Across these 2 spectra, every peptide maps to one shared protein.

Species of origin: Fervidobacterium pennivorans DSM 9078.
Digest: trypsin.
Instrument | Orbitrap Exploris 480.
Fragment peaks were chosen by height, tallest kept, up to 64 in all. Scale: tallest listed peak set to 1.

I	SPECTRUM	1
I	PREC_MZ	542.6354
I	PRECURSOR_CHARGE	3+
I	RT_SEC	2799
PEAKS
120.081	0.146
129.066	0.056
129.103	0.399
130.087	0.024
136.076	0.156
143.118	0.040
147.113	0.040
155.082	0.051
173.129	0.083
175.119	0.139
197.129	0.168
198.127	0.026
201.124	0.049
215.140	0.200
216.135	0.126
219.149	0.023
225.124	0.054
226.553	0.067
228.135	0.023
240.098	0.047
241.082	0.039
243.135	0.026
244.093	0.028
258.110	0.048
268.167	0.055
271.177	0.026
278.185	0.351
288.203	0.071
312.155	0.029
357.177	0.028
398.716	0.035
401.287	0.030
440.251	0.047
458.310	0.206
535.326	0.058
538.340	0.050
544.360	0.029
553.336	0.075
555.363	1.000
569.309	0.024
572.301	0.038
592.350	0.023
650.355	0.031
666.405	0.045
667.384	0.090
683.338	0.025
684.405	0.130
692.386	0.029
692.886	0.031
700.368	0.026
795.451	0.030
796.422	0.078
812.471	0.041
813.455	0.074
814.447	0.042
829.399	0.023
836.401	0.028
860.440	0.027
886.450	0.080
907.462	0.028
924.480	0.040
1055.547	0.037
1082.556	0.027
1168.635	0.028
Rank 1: ELSKLNEQEPGILR
Confidence: 0.99
Fragment ions:
555.36: y5
278.19: y5++
458.31: y4
215.14: a2
175.12: y1
684.41: y6
216.14: internal-SK
667.38: b6-H2O
173.13: internal-LS-CO
796.42: b7-H2O
553.34: b5-H2O
288.20: y2
268.17: internal-PGI
225.12: b2-H2O
155.08: internal-PG
538.34: y5-NH3
201.12: internal-LS
258.11: internal-EQ
440.25: b4-H2O
240.10: internal-EQ-H2O
812.47: y7
924.48: b8-H2O
1055.55: y9
398.72: b7-H2O++
692.89: y12++ iso1
401.29: y3
692.39: y12++
312.16: b3-H2O
1168.64: y10
244.09: internal-NE
357.18: internal-LNE
271.18: y2-NH3
243.14: b2
228.14: internal-LN

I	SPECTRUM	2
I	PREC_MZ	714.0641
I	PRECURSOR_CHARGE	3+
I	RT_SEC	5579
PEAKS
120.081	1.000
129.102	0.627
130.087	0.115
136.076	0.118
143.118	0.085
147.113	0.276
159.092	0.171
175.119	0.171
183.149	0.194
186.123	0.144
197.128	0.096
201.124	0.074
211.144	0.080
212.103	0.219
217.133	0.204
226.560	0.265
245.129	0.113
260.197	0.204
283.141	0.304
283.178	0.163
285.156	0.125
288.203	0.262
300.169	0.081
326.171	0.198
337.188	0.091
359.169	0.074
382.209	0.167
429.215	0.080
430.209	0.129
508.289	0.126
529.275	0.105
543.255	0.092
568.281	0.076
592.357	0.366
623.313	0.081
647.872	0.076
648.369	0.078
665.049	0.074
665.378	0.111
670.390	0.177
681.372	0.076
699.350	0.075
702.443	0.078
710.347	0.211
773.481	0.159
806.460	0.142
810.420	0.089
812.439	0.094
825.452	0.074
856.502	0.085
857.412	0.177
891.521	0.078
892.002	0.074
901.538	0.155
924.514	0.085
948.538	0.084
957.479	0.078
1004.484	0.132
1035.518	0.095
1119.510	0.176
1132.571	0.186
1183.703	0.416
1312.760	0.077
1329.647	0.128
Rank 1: FPNAVWLEPGKQALETVLK
Confidence: 0.99
Fragment ions:
120.08: F immonium
129.10: y1-H2O
1183.70: y11
592.36: y11++
283.14: internal-PNA
147.11: y1
212.10: internal-PN
260.20: y2
217.13: a2
159.09: W immonium
382.21: internal-PNAV
283.18: internal-PGK
773.48: y7
901.54: y8
186.12: internal-GK
806.46: y14++
430.21: b4
285.16: internal-NAV
130.09: y1-NH3
245.13: b2
529.28: b5
810.42: b7-H2O
948.54: y17++
300.17: internal-WL
429.22: internal-WLE
702.44: y6
648.37: y12-NH3++
891.52: y16++
957.48: b8
1312.76: y12
647.87: y12-H2O++
681.37: internal-PNAVWL
201.12: internal-TV
359.17: b3

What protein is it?
tRNA dimethylallyltransferase (miaA, H9UBJ9).

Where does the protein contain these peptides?
ELSKLNEQEPGILR (123-136), FPNAVWLEPGKQALETVLK (274-292).

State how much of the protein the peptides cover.
covered=33; length=302 residues; coverage=11%